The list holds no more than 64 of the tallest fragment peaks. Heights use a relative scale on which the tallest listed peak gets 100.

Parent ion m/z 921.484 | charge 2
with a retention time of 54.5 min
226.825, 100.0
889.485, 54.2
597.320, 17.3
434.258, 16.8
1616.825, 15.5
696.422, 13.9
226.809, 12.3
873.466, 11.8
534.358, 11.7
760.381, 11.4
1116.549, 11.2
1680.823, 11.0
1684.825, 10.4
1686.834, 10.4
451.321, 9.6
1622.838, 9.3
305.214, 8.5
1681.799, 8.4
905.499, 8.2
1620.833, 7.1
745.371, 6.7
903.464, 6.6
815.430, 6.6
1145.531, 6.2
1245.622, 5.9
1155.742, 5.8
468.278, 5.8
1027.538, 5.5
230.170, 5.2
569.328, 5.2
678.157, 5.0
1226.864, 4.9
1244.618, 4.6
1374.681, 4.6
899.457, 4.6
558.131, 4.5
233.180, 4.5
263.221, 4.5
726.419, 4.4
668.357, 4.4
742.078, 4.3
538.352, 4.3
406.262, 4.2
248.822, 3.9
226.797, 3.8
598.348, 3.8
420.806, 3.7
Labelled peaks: y(1) +K(+304.21) at 451.321, y(2) +M(+15.99) at 598.348, y(3) +Q at 726.419, b(1) +(+304.21)-E at 434.258, b(2) +Y at 597.320, b(3) +Y at 760.381, b(4) +L at 873.466, b(6) +NE at 1116.549, b(7) +Q at 1244.618, y(2)-CH4SO at 534.358, y(5)-CH4SO at 905.499, a(1) at 406.262, a(2) at 569.328, p-CH4SO(2+) at 889.485, cleaved tag at 305.214, b(7) isotope at 1245.622
First choice: (+304.21)-EYYLNEQM(+15.99)K(+304.21)
Confidence: 0.99
Formula: C70[13C]14H130N14[15N]4O25S | Calculated mass: 1840.9526 Da | Explained intensity: 38% | Bond coverage: 7 of 8 | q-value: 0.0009 | Measured neutral mass: 1840.953 Da

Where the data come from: Proteolysis was carried out with trypsin. The peptides were measured on Orbitrap Fusion Lumos.